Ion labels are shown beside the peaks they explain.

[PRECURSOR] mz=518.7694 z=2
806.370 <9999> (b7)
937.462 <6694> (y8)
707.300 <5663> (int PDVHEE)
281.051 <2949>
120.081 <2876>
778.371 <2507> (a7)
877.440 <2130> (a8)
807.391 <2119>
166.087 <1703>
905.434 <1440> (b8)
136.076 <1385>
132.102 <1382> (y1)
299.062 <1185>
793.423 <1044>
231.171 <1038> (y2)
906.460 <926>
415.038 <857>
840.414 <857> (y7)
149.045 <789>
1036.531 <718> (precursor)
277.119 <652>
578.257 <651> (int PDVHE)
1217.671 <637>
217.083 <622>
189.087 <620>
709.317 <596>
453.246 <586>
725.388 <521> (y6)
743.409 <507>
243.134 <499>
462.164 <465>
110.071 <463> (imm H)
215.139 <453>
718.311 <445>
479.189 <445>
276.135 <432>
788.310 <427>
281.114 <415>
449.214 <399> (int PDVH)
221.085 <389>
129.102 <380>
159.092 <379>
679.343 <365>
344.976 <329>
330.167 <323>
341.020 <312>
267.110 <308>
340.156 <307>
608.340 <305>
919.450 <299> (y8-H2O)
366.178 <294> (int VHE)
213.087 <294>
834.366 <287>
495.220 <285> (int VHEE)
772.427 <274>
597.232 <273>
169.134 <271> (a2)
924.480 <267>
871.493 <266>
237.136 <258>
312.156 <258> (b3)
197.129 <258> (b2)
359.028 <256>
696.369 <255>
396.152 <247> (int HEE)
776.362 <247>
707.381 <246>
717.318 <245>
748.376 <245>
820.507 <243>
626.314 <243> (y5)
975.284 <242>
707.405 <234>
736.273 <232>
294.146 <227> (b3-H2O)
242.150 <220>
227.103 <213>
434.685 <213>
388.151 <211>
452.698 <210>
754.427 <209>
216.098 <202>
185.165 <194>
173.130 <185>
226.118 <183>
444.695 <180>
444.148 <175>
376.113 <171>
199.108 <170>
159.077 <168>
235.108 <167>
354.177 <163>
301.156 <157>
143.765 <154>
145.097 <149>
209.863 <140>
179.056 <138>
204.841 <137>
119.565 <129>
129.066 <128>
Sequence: VPDVHEEVL
Probability correct: 99%
Modifications: none | Explained intensity: 51% | Bond coverage: 6 of 8 | Residues the ladder does not order: H5-E7

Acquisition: The sample is from Homo sapiens. Experimental condition: material: primary tumor tissue (large intestine); clinical group: colorectal adenocarcinoma; extract: HLA class I peptides (W6/32 immunoprecipitation). There was no protease digestion in this experiment. Acquisition was done on Orbitrap Ascend.